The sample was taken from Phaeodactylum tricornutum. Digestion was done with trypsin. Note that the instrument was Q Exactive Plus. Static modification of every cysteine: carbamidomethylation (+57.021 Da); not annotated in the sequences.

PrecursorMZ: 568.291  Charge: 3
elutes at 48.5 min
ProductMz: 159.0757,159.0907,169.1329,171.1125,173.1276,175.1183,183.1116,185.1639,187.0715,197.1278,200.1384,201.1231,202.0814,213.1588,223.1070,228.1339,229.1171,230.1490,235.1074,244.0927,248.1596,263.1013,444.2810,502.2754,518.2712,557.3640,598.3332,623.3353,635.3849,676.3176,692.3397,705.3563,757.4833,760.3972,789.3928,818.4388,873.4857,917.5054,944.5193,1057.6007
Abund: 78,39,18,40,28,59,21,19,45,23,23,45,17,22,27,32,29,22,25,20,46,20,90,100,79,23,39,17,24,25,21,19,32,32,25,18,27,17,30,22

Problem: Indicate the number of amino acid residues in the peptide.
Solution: 16 amino acid residues.

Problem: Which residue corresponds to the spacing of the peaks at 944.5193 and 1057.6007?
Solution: The peaks are 113.0814 apart, matching leucine or isoleucine (L/I) with residue mass 113.0841.

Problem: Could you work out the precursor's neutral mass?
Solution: 1701.851 Da, which is the difference m/z − 1.00728 multiplied by 3.

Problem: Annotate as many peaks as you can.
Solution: 248.1596 = y2 +TK | 623.3353 = y5 +EFV | 760.3972 = y6 +H | 873.4857 = y7 +L | 944.5193 = y8 +A | 1057.6007 = y9 +L | 187.0715 = b2 +GE | 244.0927 = b3 +G | 230.1490 = y2-H2O | 159.0757 = a2

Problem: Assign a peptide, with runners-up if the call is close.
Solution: GEGTSDVLALHEFVTK
Confidence: firm

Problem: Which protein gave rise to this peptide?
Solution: WW domain-containing protein (PHATRDRAFT_47010, B7G255), residues 715 to 730.

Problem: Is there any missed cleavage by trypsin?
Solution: No missed sites.

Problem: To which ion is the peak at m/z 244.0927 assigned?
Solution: m/z 244.0927 is b3: the first 3 residues (GEG), charge 1+.